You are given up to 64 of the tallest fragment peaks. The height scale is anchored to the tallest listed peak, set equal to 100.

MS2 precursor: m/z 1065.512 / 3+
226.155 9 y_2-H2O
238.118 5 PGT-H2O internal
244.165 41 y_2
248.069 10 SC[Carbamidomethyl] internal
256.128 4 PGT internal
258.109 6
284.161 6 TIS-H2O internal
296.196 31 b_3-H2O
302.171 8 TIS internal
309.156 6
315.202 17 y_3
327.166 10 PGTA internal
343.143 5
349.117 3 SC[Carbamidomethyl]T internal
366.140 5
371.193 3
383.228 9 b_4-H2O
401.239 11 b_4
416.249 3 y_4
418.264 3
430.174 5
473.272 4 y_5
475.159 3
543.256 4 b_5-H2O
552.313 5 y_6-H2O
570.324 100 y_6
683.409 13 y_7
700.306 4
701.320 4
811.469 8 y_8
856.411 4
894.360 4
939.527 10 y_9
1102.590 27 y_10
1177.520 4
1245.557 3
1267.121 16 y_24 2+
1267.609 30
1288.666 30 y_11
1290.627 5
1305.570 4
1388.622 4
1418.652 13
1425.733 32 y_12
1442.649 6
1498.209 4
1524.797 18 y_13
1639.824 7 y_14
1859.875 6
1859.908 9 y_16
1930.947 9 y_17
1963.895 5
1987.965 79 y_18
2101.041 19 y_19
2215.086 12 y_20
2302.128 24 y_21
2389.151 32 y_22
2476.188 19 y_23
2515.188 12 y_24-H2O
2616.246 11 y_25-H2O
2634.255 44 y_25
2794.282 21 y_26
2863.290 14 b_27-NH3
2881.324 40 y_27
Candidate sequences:
1) VTISC[Carbamidomethyl]TGSSSNIGAGYDVHWYQQLPGTAPK (confidence 0.99)
Modifications: carbamidomethylation on C5 | Intensity explained: 85% | Bonds covered: 25 of 29 | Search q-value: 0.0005 | From protein: Immunoglobulin lambda variable 1-40 (IGLV1-40, P01703) | Protein's organism: Homo sapiens | Measured neutral mass: 3193.514 Da | Order taken from the database: V1-I3, G15-Y16, P29-K30

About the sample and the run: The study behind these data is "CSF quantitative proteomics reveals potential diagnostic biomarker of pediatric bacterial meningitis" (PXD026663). Source species: Homo sapiens. Recorded for this sample: material: cerebrospinal fluid. Digest: trypsin. Tandem mass spectra were obtained on Q Exactive. Fragments with a clear isotope pattern were recalculated as singly charged ions.